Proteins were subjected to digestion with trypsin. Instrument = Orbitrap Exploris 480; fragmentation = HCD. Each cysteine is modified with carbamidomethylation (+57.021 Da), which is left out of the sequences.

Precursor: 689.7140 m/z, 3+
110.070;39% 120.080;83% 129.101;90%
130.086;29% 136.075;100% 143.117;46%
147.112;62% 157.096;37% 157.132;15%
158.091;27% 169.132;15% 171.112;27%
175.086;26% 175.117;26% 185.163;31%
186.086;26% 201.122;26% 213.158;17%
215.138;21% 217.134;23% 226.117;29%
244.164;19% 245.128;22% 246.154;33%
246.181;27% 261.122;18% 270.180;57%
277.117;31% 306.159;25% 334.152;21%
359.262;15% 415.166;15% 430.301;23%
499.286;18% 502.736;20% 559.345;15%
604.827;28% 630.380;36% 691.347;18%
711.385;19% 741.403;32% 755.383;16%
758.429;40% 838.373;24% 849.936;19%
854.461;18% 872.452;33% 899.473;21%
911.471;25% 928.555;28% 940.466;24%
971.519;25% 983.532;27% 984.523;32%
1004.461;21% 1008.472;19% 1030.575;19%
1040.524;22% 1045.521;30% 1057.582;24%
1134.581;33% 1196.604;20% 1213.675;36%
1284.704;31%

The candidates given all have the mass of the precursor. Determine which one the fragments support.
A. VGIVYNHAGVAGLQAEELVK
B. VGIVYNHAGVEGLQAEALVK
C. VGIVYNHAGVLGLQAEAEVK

Option B.

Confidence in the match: 0.99
What each peak is:
y1 +K	147.112
y2 +V	246.181
y3 +L	359.262
y4 +A	430.301
y5 +E	559.345
y6 +A	630.380
y7 +Q	758.429
y9 +GL	928.555
y10 +E	1057.582
y12 +GV	1213.675
y13 +A	1284.704
y14^2 +H	711.385
y16^2 +YN	849.936
y17^2 +V	899.473
y19^2 +GI	984.523
b2 +VG	157.096
b3 +I	270.180
b8	854.461
b9 +G	911.471
b12 +VEG	1196.604
y1-NH3	130.086
y7-NH3	741.403
a2	129.101
int. GI-CO	143.117
int. GI	171.112
int. IV-CO	185.163
int. IV	213.158
immonium H	110.070
immonium Y	136.075